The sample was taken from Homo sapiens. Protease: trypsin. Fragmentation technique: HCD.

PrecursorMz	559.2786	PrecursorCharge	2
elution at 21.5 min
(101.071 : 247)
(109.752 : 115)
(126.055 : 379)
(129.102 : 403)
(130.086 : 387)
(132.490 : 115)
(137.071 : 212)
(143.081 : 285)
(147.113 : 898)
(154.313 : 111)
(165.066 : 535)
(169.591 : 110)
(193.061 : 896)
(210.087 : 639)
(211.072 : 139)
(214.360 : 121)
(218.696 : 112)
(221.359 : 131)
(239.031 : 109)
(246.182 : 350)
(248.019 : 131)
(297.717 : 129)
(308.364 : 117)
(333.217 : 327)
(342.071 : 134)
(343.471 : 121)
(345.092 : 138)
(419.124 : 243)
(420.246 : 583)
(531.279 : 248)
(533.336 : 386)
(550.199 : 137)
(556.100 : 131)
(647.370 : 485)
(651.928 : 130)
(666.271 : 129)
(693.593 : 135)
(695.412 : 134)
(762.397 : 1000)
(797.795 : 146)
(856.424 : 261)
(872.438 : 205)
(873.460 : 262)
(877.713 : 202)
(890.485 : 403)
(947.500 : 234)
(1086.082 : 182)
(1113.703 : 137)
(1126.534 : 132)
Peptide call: [Acetyl]-QGQDNLSSVK (prob. 0.99)
Modifications: acetylation on the N-terminus
Formula: C45H76N14O19
Calculated monoisotopic mass: 1116.5411 Da
Precursor neutral mass: 1116.543 Da
Residues whose order the peaks leave open: Q1-Q3
Matched peaks: 101.071 = Q immonium, 129.102 = y1-18, 130.086 = y1-17, 143.081 = a1, 147.113 = y1, 210.087 = b2-18, 211.072 = b2-17, 246.182 = y2, 333.217 = y3, 420.246 = y4, 533.336 = y5, 647.370 = y6, 762.397 = y7, 872.438 = y8-18